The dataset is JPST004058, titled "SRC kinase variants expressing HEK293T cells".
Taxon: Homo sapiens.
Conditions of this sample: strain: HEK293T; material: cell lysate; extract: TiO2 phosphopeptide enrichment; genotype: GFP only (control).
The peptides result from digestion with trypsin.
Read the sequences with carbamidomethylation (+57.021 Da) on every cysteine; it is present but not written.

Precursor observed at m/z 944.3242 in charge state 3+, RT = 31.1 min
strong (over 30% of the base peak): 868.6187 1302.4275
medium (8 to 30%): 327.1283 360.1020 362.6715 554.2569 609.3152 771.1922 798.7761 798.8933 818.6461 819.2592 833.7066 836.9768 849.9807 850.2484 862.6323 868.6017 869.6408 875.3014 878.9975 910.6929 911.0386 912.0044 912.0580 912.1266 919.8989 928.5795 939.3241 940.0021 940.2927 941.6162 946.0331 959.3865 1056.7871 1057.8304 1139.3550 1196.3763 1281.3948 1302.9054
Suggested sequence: INPDNYGMDLNS[Phospho]DDS[Phospho]T[Phospho]DDEAHPR
Confidence: 70%
Next best: none found
Measured neutral mass: 2829.951 Da
Ions assigned: 609.3152 = y5, 362.6715 = y6^2, 1057.8304 = y17^2, 1139.3550 = y18^2, 1196.3763 = y19^2, 868.6187 = y21^3, 554.2569 = b5, 327.1283 = int(NPD), 360.1020 = int(DDE)